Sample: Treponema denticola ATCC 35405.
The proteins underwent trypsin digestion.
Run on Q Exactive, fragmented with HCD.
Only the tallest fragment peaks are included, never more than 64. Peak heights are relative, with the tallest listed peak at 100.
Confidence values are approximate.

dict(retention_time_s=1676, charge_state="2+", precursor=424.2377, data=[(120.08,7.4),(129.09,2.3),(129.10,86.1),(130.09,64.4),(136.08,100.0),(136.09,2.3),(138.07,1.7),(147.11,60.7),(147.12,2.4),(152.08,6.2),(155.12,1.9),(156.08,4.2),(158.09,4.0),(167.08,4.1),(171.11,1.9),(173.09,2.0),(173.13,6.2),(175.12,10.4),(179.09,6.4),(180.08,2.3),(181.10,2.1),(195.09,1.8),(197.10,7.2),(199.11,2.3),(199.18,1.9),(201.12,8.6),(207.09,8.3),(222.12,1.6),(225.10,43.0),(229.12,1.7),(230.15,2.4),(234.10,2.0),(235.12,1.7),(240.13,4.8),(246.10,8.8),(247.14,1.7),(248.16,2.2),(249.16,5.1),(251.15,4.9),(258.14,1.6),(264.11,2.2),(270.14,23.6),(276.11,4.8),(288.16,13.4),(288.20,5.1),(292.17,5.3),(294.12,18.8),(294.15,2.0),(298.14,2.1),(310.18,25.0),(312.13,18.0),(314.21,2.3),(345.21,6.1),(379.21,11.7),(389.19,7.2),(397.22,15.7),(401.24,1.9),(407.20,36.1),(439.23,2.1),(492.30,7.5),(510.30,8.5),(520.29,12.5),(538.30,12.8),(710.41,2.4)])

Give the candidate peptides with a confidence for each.
HSSILYK
ID confidence: 95%

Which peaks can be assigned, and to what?
129.10 y1-18, 130.09 y1-17, 136.08 imm(Y), 147.11 y1, 173.13 int. SI-28, 197.10 a2, 201.12 int. SI, 207.09 b2-18, 225.10 b2, 270.14 int. SSI-18, 288.16 int. SSI, 292.17 y2-18, 294.12 b3-18, 310.18 y2, 312.13 b3, 314.21 int. SIL, 401.24 int. SSIL, 407.20 b4-18, 520.29 b5-18, 538.30 b5, 710.41 y6

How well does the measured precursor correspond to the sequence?
The m/z calculates to 424.2373, so the error is +1.1 ppm.

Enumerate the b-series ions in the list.
b2, b3 and b5.

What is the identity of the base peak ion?
The signal at m/z 136.08 corresponds to imm(Y), namely the immonium ion of tyrosine.

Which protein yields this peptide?
Lipoprotein (TDE_2104, Q73KW3), residues 741 to 747.